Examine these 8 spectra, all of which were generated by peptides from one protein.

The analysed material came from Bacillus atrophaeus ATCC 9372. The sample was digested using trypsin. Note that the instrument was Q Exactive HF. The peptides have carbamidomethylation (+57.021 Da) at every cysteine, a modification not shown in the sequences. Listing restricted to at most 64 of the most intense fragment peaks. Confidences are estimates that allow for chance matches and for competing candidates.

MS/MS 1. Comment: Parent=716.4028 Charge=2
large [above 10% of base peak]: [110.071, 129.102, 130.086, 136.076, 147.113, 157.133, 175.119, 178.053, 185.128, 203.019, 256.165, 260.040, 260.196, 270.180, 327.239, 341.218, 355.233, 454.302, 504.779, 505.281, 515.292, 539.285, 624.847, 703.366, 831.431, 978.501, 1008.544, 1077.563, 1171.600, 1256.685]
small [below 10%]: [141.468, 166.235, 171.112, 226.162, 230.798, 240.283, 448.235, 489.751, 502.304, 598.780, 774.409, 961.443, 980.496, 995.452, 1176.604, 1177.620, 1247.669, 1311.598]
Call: AIAVVFGASTPKDR
Reliability: 99%
Annotation: [(157.133, "a2"), (171.112, "internal AV"), (175.119, "y1"), (185.128, "b2"), (256.165, "b3"), (270.180, "internal AVV"), (327.239, "a4"), (355.233, "b4"), (454.302, "b5"), (489.751, "y9^2"), (515.292, "y4"), (539.285, "y10^2"), (703.366, "y6"), (774.409, "y7"), (831.431, "y8"), (978.501, "y9"), (1077.563, "y10"), (1247.669, "y12")]

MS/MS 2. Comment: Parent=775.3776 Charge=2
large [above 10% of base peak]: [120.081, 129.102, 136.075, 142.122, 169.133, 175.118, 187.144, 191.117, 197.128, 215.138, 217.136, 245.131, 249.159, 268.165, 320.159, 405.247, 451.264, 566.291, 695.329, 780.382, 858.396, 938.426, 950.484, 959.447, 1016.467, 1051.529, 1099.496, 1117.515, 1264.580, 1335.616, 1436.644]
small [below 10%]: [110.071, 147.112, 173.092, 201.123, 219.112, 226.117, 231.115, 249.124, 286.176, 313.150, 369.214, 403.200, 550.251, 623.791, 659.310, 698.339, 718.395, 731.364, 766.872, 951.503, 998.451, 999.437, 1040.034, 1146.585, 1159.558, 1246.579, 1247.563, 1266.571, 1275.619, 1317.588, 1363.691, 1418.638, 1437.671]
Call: ITAFTGTYEDYLR
Reliability: 99%
Annotation: [(120.081, "imm F"), (136.075, "imm Y"), (173.092, "internal TA"), (175.118, "y1"), (187.144, "a2"), (191.117, "internal AF-CO"), (197.128, "b2-H2O"), (215.138, "b2"), (219.112, "internal AF"), (249.124, "internal FT"), (268.165, "b3-H2O"), (286.176, "b3"), (320.159, "internal TAF"), (451.264, "y3"), (550.251, "y9-H2O^2"), (566.291, "y4"), (623.791, "y10-H2O^2"), (659.310, "y11-H2O^2"), (695.329, "y5"), (766.872, "p-NH3^2"), (858.396, "y6"), (959.447, "y7"), (998.451, "y8-H2O"), (999.437, "y8-NH3"), (1016.467, "y8"), (1099.496, "b10"), (1117.515, "y9"), (1246.579, "y10-H2O"), (1247.563, "y10-NH3"), (1264.580, "y10"), (1335.616, "y11")]

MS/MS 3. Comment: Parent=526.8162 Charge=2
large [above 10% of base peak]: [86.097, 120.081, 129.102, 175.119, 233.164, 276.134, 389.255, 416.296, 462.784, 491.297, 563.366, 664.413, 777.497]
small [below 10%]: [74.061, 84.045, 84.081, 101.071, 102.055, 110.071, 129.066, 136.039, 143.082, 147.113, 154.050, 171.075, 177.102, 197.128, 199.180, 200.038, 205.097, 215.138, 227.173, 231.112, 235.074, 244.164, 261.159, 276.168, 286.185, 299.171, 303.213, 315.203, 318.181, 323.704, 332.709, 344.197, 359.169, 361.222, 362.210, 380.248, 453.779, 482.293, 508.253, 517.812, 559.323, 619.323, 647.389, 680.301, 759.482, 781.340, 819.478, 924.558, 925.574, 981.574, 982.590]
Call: AGFLTFLKR
Reliability: 99%
Annotation: [(74.061, "imm T"), (84.081, "imm K-NH3"), (86.097, "imm L/I"), (101.071, "a2"), (120.081, "imm F"), (129.066, "b2"), (175.119, "y1"), (177.102, "internal GF-CO"), (197.128, "internal LT-H2O"), (205.097, "internal GF"), (215.138, "internal LT"), (233.164, "internal FL-CO"), (261.159, "internal FL"), (276.134, "b3"), (286.185, "y2-NH3"), (303.213, "y2"), (318.181, "internal GFL"), (323.704, "y5-H2O^2"), (332.709, "y5^2"), (380.248, "y6-H2O^2"), (389.255, "y6^2"), (416.296, "y3"), (453.779, "y7-H2O^2"), (462.784, "y7^2"), (482.293, "y8-H2O^2"), (491.297, "y8^2"), (517.812, "p-H2O^2"), (563.366, "y4"), (619.323, "b6-H2O"), (647.389, "y5-NH3"), (664.413, "y5"), (759.482, "y6-H2O"), (777.497, "y6"), (924.558, "y7")]

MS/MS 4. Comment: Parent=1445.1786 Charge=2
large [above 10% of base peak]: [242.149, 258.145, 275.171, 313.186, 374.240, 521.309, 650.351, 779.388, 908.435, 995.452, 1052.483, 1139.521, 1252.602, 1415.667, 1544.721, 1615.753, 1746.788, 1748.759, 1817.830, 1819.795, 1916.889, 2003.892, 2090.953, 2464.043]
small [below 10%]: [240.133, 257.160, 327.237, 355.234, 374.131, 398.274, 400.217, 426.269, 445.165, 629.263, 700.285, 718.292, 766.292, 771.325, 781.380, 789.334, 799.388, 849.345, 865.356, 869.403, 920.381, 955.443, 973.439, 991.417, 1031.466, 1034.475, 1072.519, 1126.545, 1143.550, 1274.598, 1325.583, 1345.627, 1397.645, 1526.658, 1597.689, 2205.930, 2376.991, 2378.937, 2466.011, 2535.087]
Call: GIAIASGNDSSVAMAEYISGSEEEFVQK
Reliability: 99%
Annotation: [(242.149, "b3"), (257.160, "y2-H2O"), (258.145, "y2-NH3"), (275.171, "y2"), (327.237, "a4"), (355.234, "b4"), (374.131, "internal SGND"), (374.240, "y3"), (398.274, "a5"), (426.269, "b5"), (521.309, "y4"), (650.351, "y5"), (779.388, "y6"), (781.380, "b9-H2O"), (799.388, "b9"), (869.403, "b10-NH3"), (908.435, "y7"), (955.443, "b11-H2O"), (995.452, "y8"), (1034.475, "y9-H2O"), (1052.483, "y9"), (1072.519, "b12"), (1126.545, "b13-NH3"), (1139.521, "y10"), (1143.550, "b13"), (1252.602, "y11"), (1274.598, "b14"), (1345.627, "b15"), (1397.645, "y12-H2O"), (1415.667, "y12"), (1544.721, "y13"), (1615.753, "y14"), (1746.788, "y15"), (1817.830, "y16"), (1916.889, "y17"), (2003.892, "y18"), (2090.953, "y19"), (2464.043, "y23"), (2535.087, "y24")]

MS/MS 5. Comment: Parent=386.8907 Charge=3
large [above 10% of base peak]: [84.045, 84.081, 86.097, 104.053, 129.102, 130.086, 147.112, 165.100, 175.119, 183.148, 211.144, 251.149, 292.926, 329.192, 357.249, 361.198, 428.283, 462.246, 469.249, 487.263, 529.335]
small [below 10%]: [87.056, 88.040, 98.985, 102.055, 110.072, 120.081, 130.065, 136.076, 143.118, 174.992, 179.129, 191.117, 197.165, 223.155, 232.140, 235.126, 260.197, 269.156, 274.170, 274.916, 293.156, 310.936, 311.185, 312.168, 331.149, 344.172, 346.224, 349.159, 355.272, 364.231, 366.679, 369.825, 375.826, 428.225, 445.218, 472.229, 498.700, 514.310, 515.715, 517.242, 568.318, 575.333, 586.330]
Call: MKEQITAPIK
Reliability: 99%
Annotation: [(84.045, "imm E-H2O"), (84.081, "imm K-NH3"), (86.097, "imm L/I"), (102.055, "imm E"), (104.053, "imm M"), (129.102, "y1-H2O"), (130.086, "y1-NH3"), (147.112, "y1"), (179.129, "y3^2"), (260.197, "y2"), (357.249, "y3"), (428.283, "y4"), (514.310, "y9^2"), (517.242, "b4"), (529.335, "y5")]
Likely also present: NPHIIVGTPGR/3 at m/z 387.56, with y1 175.119, y2 232.140, y3 329.192, b3 349.159, b4 462.246, y5 487.263, b5 575.333, y6 586.330

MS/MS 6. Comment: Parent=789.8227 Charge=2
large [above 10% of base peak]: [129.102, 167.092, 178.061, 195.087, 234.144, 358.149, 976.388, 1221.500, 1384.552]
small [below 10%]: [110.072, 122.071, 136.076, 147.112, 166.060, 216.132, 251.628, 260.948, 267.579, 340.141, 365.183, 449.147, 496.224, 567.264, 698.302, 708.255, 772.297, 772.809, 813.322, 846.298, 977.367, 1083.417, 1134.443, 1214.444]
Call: GHYSSAYDMAMMSK
Reliability: 99%
Annotation: [(110.072, "imm H"), (129.102, "y1-H2O"), (136.076, "imm Y"), (147.112, "y1"), (167.092, "a2"), (195.087, "b2"), (216.132, "y2-H2O"), (234.144, "y2"), (340.141, "b3-H2O"), (358.149, "b3"), (365.183, "y3"), (449.147, "internal DMAM"), (496.224, "y4"), (567.264, "y5"), (698.302, "y6"), (813.322, "y7"), (976.388, "y8"), (1083.417, "b10"), (1214.444, "b11"), (1221.500, "y11"), (1384.552, "y12")]

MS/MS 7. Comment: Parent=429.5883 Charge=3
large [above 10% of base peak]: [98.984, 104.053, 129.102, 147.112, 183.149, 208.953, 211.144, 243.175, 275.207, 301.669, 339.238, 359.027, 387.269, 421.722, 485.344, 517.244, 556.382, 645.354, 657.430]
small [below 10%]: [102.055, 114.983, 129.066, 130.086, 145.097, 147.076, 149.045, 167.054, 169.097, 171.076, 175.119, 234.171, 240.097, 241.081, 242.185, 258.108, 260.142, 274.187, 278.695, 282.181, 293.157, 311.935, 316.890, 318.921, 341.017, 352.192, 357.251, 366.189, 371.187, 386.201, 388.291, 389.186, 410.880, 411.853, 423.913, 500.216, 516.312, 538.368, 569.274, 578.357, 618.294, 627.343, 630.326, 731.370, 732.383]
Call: MKEQITAPIKK
Reliability: 99%
Annotation: [(102.055, "imm E"), (104.053, "imm M"), (129.102, "y1-H2O"), (130.086, "y1-NH3"), (147.112, "y1"), (243.175, "y4^2"), (260.142, "b2"), (275.207, "y2"), (278.695, "y5^2"), (282.181, "internal API"), (339.238, "internal PIK"), (366.189, "b6^2"), (386.201, "internal KEQ"), (388.291, "y3"), (389.186, "b3"), (423.913, "p-NH3^3"), (485.344, "y4"), (500.216, "b4-NH3"), (517.244, "b4"), (556.382, "y5"), (578.357, "y10^2"), (630.326, "b5"), (657.430, "y6"), (731.370, "b6")]

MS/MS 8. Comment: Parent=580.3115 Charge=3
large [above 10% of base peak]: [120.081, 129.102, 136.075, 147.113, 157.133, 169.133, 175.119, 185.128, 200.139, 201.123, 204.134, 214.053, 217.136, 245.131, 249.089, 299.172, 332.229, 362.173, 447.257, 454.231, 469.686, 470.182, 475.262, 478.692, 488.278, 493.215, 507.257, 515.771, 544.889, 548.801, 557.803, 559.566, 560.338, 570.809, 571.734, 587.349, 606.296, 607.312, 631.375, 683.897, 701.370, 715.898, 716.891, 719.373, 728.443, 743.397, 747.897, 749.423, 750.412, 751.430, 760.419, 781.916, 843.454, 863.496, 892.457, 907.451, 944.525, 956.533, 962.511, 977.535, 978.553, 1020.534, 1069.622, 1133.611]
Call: IMTM(ox)LLIM(ox)EALDKGK
Reliability: 98%
Annotation: [(129.102, "y1-H2O"), (147.113, "y1"), (204.134, "y2"), (217.136, "a2"), (245.131, "b2"), (332.229, "y3"), (362.173, "internal TM(ox)L"), (447.257, "y4"), (454.231, "y8^2"), (493.215, "b4"), (560.338, "y5"), (606.296, "b5"), (631.375, "y6"), (701.370, "b6-H2O"), (715.898, "y13-CH4SO^2"), (719.373, "b6"), (743.397, "y7-NH3"), (747.897, "y13^2"), (760.419, "y7"), (843.454, "y8-CH4SO"), (907.451, "y8"), (956.533, "y9-CH4SO"), (1020.534, "y9"), (1069.622, "y10-CH4SO"), (1133.611, "y10")]

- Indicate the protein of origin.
  serine-type D-Ala-D-Ala carboxypeptidase (BATR1942_10020, A0ABM5LYH5).

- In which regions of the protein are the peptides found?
  IMTMLLIMEALDKGK (68-82), GIAIASGNDSSVAMAEYISGSEEEFVQK (119-146), GHYSSAYDMAMMSK (171-184), ITAFTGTYEDYLR (192-204), AIAVVFGASTPKDR (252-265), MKEQITAPIK (332-341), MKEQITAPIKK (332-342), AGFLTFLKR (372-380).

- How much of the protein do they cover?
  Sequence coverage is 27% (104 of 389 residues).